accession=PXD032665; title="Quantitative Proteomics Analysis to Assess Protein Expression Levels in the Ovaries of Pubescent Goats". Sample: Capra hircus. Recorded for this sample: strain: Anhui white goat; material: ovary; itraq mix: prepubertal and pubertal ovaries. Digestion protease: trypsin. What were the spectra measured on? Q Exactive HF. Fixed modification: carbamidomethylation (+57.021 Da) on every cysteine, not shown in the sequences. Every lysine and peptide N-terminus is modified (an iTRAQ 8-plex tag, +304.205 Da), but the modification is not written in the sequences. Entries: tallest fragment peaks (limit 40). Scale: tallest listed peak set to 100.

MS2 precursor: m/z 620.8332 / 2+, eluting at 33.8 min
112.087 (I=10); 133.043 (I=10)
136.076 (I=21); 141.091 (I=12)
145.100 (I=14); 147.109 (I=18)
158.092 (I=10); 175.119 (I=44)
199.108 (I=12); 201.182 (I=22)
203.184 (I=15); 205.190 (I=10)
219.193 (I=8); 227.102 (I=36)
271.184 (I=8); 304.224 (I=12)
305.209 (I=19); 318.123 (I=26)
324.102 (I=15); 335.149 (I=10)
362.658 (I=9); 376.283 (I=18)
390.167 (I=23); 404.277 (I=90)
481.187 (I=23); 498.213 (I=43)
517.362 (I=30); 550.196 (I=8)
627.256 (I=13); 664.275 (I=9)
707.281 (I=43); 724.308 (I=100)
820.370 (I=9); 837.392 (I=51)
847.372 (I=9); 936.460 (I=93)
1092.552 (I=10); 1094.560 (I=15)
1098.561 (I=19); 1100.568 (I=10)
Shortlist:
  VIPEYCR | 99%
Mods: only the fixed ones; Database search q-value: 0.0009
Fragment matches: 112.087 (immonium R-NH3); 133.043 (immonium C(cam)); 136.076 (immonium Y); 158.092 (y1-NH3); 175.119 (y1); 199.108 (PE-CO internal); 227.102 (PE internal); 318.123 (y2-NH3); 324.102 (YC internal); 335.149 (y2); 362.658 (y5^2); 376.283 (a1); 390.167 (PEY internal); 404.277 (b1); 481.187 (y3-NH3); 498.213 (y3); 517.362 (b2); 550.196 (PEYC internal); 627.256 (y4); 707.281 (y5-NH3); 724.308 (y5); 820.370 (y6-NH3); 837.392 (y6)